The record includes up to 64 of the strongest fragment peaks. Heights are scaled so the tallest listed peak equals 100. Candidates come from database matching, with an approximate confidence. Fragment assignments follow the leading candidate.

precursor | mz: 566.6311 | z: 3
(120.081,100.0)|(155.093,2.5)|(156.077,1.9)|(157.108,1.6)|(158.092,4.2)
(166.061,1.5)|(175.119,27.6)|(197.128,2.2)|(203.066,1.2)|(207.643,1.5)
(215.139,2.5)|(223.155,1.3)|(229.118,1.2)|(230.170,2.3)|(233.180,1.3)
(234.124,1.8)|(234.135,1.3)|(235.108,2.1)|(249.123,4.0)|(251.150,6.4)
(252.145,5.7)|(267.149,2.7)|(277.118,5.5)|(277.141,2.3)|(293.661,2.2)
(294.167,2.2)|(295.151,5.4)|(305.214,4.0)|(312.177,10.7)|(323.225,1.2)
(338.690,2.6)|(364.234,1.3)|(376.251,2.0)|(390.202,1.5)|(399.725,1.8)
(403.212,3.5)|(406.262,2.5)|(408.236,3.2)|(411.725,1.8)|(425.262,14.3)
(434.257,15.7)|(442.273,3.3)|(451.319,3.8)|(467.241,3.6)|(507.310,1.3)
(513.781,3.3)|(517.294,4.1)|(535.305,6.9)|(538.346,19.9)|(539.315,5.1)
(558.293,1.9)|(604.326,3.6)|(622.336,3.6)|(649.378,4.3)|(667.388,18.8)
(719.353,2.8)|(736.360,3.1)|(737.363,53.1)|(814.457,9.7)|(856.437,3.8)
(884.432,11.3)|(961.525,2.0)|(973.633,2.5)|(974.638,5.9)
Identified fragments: {"175.119": "y1", "312.177": "y2", "425.262": "y3", "538.346": "y4", "667.388": "y5", "814.457": "y6", "961.525": "y7", "434.257": "b1", "535.305": "b2", "622.336": "b3", "737.363": "b4", "884.432": "b5", "157.108": "y1-H2O", "158.092": "y1-NH3", "294.167": "y2-H2O", "295.151": "y2-NH3", "408.236": "y3-NH3", "649.378": "y5-H2O", "517.294": "b2-H2O", "604.326": "b3-H2O", "719.353": "b4-H2O", "406.262": "a1", "507.310": "a2", "856.437": "a5", "203.066": "int SD", "223.155": "int LH-CO", "249.123": "int FE-CO", "251.150": "int LH", "277.118": "int FE", "364.234": "int ILH", "390.202": "int FEI", "120.081": "Imm-F", "305.214": "tag ion"}
Candidates:
1) [TMTpro]-ETSDFFEILHR, probability 99%
Mods: a TMTpro tag on the N-terminus; Precursor mass error: -1.8 ppm; Explained intensity: 82%; Cleavages seen: 10 of 10; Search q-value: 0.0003; Organism: Rattus norvegicus

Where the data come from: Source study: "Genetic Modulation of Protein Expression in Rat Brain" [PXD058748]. Sample: Rattus norvegicus. Recorded for this sample: material: whole brain. The digest was prepared with trypsin. Spectra from Orbitrap Fusion, fragmentation method HCD.